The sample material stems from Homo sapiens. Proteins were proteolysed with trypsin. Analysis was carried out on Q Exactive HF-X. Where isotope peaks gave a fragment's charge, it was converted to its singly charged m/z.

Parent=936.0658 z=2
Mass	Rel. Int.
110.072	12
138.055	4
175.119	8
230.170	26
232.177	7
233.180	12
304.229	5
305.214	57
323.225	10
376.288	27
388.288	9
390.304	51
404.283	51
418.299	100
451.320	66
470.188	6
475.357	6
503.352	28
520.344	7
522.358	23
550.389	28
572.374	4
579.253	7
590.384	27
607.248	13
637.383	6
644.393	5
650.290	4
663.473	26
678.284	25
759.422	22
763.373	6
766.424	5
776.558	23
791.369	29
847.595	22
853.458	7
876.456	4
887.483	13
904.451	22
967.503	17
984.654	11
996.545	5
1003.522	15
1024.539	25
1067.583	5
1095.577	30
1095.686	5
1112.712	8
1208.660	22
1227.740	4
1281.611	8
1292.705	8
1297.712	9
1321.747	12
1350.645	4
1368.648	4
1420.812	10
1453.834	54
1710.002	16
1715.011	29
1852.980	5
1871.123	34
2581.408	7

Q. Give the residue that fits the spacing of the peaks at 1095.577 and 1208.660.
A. gap=113.083; residue=leucine or isoleucine (L/I); residue mass=113.084

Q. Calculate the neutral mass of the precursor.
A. M = (m/z − 1.00728) × 2 = 1870.117 Da.

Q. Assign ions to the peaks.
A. 451.32 is y1 +K(+304.21), 550.39 is y2 +V, 663.47 is y3 +L, 776.56 is y4 +L, 847.60 is y5 +A, 984.65 is y6 +H, 1112.71 is y7 +Q, 1227.74 is y8 +D, 1453.83 is y10 +PE, 418.30 is b1 +(+304.21)-I, 644.39 is b3 +PE, 759.42 is b4 +D, 887.48 is b5 +Q, 1024.54 is b6 +H, 1095.58 is b7 +A, 1208.66 is b8 +L, 1321.75 is b9 +L, 1420.81 is b10 +V, 1095.69 is y7-17, 390.30 is a1, 996.55 is a6, 1067.58 is a7, 1871.12 is p, 470.19 is internal PEDQ, 607.25 is internal PEDQH, 678.28 is internal PEDQHA, 110.07 is imm. H, 305.21 is whole tag

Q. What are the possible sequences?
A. (+304.21)-IPEDQHALLVK(+304.21)
Match probability: 99%

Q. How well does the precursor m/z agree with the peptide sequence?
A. Using the theoretical m/z of 936.0659, one obtains an error of -0.2 ppm.

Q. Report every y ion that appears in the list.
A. y1, y2, y3, y4, y5, y6, y7, y8 and y10.

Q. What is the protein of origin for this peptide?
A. E3 UFM1-protein ligase 1 (UFL1, O94874), residues 720 to 730.